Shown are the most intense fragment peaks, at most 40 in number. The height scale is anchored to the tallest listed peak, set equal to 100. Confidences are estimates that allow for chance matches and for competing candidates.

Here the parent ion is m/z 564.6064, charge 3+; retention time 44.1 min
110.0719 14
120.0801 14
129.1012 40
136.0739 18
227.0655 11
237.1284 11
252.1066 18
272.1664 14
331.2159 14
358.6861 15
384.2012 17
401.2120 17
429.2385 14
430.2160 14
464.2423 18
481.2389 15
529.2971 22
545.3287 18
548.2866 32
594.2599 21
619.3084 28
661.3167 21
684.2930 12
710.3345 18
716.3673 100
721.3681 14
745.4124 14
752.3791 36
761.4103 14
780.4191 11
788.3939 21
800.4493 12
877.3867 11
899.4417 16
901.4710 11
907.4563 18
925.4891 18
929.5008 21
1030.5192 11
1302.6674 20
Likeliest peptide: AATSAMETGGVPAFPER
Estimated probability: 90%
Mods: none
Calculated mass: 1690.7985 Da
Share of listed intensity explained: 32%
Backbone bonds with an ion: 7 of 16
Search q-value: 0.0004
Observed mass: 1690.797 Da
Annotation: 401.2120 is y3, 548.2866 is y4, 619.3084 is y5, 716.3673 is y6, 358.6861 is y6++, 929.5008 is y9, 1030.5192 is y10, 877.3867 is b10, 120.0801 is imm(F)

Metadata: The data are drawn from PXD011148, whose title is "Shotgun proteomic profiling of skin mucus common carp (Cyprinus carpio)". Source organism: Cyprinus carpio. Sample details: material: skin mucus; treatment: Ichthyophthirius multifiliis exposure by cohabitation; time: 9 days post-exposure; group: exposed 9 days. enzyme=trypsin. Instrument: TripleTOF 5600.